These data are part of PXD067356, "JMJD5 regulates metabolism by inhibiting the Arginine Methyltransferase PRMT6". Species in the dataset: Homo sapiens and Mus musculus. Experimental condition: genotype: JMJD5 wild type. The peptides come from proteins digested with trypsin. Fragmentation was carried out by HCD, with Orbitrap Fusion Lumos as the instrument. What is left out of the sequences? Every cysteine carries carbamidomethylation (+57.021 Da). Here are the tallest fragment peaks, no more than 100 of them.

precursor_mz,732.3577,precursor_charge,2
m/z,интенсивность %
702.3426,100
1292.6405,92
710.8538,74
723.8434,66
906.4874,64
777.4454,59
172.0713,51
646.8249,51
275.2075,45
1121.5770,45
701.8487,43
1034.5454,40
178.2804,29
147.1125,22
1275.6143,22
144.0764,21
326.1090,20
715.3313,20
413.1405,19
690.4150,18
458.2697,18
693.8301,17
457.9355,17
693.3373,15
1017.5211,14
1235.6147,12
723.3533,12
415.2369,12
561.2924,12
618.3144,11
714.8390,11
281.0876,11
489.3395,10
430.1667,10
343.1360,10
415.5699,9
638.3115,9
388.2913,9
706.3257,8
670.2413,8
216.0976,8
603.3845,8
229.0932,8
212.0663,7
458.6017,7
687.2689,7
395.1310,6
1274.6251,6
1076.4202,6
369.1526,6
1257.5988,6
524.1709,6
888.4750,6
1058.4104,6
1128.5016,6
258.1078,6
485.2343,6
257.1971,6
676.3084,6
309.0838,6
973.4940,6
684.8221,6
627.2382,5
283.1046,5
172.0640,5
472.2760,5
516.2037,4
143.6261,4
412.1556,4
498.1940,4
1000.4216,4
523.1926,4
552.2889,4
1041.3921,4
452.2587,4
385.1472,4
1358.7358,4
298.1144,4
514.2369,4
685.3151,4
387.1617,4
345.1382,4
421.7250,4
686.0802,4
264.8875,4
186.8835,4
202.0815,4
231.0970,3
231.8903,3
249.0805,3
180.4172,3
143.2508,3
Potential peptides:
- [Carbamyl]-QGNSQESSNTIKK (prob. 65%)
- something unlisted (prob. 35%)
Measured neutral mass: 1462.701 Da
Assigned peaks: y12 at 1292.6405 | precursor-17(2+) at 723.8434 | y8 at 906.4874 | y7 at 777.4454 | b1 at 172.0713 | y12(2+) at 646.8249 | y2 at 275.2075 | y10 at 1121.5770 | y9 at 1034.5454 | y1 at 147.1125 | y12-17 at 1275.6143 | a1 at 144.0764 | b3-17 at 326.1090 | b4-17 at 413.1405 | y6 at 690.4150 | y9-17 at 1017.5211 | y11 at 1235.6147 | precursor-18(2+) at 723.3533 | y10(2+) at 561.2924 | y11(2+) at 618.3144 | y4 at 489.3395 | b4 at 430.1667 | b3 at 343.1360 | y12-17(2+) at 638.3115 | y3 at 388.2913 | b6-17 at 670.2413 | SQ internal at 216.0976 | y5 at 603.3845 | b2 at 229.0932 | b2-17 at 212.0663 | b6 at 687.2689 | y12-18 at 1274.6251 | b10 at 1076.4202 | y8-18 at 888.4750 | b10-18 at 1058.4104 | QE internal at 258.1078 | y2-18 at 257.1971 | b4-18 at 412.1556 | y10-18(2+) at 552.2889 | GNSQ internal at 387.1617 | SQE internal at 345.1382 | NS internal at 202.0815